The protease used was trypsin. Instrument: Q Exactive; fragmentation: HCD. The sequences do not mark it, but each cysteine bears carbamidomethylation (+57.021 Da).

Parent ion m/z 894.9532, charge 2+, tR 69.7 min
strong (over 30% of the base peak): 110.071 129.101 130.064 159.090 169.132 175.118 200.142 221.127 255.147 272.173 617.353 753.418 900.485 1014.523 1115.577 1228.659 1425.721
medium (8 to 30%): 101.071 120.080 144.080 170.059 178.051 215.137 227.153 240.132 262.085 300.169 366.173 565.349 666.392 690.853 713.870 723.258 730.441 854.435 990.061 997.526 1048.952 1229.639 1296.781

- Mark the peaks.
  175.12 is y1 +R, 565.35 is y4 +VYK, 666.39 is y5 +T, 753.42 is y6 +S, 900.49 is y7 +F, 1014.52 is y8 +N, 1115.58 is y9 +T, 1228.66 is y10 +L, 300.17 is b2 +WL, 272.17 is a2, 215.14 is internal LT, 262.09 is internal GGM(+15.99), 120.08 is immonium F, 159.09 is immonium W

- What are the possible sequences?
  WLGGM(+15.99)LTNFSTVYKR
Certainty: 99%

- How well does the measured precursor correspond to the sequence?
  The theoretical value, m/z 894.9587, yields a relative error of -6.2 ppm.

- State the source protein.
  Small ribosomal subunit protein uS2 (rpsB, O31212), residues 96 to 110.

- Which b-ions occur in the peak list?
  b2.

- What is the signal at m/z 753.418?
  The signal at m/z 753.418 is annotated y6: the last 6 residues (STVYKR), charge 1+.